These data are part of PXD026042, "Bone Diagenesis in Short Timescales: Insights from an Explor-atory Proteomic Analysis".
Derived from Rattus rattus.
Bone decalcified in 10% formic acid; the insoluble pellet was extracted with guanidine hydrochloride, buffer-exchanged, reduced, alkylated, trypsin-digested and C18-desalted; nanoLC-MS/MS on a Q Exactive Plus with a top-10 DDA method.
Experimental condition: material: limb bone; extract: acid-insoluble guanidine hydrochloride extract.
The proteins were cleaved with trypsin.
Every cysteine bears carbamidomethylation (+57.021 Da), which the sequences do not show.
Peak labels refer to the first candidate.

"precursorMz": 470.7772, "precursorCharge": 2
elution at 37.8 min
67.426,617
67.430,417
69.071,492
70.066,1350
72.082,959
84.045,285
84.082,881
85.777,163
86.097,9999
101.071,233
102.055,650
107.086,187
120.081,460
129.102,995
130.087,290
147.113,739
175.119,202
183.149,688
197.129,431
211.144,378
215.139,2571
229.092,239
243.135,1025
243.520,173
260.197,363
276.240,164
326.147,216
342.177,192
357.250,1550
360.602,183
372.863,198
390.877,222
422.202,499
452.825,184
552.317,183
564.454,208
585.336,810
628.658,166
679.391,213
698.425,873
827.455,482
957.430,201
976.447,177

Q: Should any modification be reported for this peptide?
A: Nope.

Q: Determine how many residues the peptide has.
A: 9 residues in total.

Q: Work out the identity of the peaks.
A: y1+ +K (147.113), y2+ +L (260.197), y3+ +P (357.250), y6+ +GGN (585.336), y7+ +L (698.425), y8+ +E (827.455), b2+ +IE (243.135), y1-H2O+ (129.102), y1-NH3+ (130.087), a2+ (215.139), int(PL-CO) (183.149), int(PL) (211.144), int(GGN) (229.092), int(GGNP) (326.147), int(LGGN) (342.177), Imm-P (70.066), Imm-E-H2O (84.045), Imm-K-NH3 (84.082), Imm-L/I (86.097), Imm-E (102.055)

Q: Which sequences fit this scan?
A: IELGGNPLK [high, 99%]

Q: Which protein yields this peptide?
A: Decorin (Dcn, Q01129, Rattus norvegicus), residues 174 to 182.

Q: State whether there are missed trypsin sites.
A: Missed cleavages: none.

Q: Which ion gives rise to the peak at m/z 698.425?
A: Peak at m/z 698.425, assigned y7+: the last 7 residues (LGGNPLK), charge 1+.